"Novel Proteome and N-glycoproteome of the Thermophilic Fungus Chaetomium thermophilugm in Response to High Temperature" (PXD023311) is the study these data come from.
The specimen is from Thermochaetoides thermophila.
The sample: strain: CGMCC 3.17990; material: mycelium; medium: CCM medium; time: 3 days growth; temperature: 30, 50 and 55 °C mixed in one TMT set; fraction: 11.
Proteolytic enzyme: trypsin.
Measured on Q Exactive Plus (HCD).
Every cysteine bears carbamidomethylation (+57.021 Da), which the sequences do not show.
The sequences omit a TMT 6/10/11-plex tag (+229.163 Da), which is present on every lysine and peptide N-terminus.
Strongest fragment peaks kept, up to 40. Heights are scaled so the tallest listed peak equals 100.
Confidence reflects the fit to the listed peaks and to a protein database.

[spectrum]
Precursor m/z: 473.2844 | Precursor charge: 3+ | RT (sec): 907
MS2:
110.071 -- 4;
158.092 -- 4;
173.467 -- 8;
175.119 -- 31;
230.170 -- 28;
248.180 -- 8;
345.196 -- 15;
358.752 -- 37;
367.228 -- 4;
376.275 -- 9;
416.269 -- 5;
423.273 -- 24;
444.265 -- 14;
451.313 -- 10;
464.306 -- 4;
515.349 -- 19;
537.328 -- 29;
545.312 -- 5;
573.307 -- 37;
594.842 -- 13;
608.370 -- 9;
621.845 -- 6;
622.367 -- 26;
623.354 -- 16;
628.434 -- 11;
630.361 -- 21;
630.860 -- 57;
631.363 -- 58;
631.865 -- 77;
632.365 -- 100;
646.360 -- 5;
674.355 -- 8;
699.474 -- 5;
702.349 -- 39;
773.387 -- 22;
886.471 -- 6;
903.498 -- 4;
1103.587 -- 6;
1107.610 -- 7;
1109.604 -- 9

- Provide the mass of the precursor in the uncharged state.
  Result 1416.831 Da; calc: (m/z − 1.00728) × 3.

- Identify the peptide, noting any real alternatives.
  #1 DVEEALKR, firm

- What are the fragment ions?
  158.092: y1-NH3
175.119: y1
230.170: tag ion
345.196: b1
358.752: y4++
416.269: a2
423.273: y5++
444.265: b2
515.349: y2-NH3
537.328: y7++
545.312: a3
573.307: b3
622.367: b7++
628.434: y3-NH3
674.355: a4
699.474: y4-NH3
702.349: b4
773.387: b5
886.471: b6

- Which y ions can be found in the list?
  y1, y4, y5 and y7.

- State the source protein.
  tRNA (adenine(58)-N(1))-methyltransferase catalytic subunit TRM61 (CTHT_0064980, G0SG44, Chaetomium thermophilum), residues 375 to 382.